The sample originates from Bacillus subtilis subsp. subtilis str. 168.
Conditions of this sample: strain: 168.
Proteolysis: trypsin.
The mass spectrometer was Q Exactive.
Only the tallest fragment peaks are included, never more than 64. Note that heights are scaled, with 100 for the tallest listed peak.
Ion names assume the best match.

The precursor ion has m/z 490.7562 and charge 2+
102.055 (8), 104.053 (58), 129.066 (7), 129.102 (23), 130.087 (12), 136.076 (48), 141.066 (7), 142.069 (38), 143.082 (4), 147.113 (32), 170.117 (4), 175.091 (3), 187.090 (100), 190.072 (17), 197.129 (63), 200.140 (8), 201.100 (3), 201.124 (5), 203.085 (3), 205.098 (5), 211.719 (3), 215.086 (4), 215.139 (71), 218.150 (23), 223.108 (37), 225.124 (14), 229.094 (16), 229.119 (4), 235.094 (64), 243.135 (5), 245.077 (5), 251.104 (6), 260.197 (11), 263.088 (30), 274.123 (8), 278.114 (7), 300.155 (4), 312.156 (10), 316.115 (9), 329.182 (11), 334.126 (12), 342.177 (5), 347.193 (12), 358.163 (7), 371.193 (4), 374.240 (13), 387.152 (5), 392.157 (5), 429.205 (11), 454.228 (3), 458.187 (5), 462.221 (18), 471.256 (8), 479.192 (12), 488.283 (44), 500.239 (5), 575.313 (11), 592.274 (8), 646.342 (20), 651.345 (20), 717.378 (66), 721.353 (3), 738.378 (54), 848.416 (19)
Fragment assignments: 147.11 is y1 +K, 260.20 is y2 +I, 374.24 is y3 +N, 488.28 is y4 +N, 651.35 is y5 +Y, 738.38 is y6 +S, 243.14 is b2 +EL, 129.10 is y1-H2O, 130.09 is y1-NH3, 471.26 is y4-NH3, 721.35 is y6-NH3, 225.12 is b2-H2O, 312.16 is b3-H2O, 102.06 is a1, 215.14 is a2, 342.18 is internal-NNI, 392.16 is internal-YNN, 479.19 is internal-SYNN, 136.08 is Y immonium
Peptide candidates:
- ELSYNNIK (confident)
Molecular formula: C43H69N11O15; Calculated mass: 979.4975 Da; Bond coverage: 6 of 7; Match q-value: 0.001; Protein: Bifunctional purine biosynthesis protein PurH (purH, P12048); Residues: 246-253; Measured neutral mass: 979.498 Da; Stretches of unproven order: E1-L2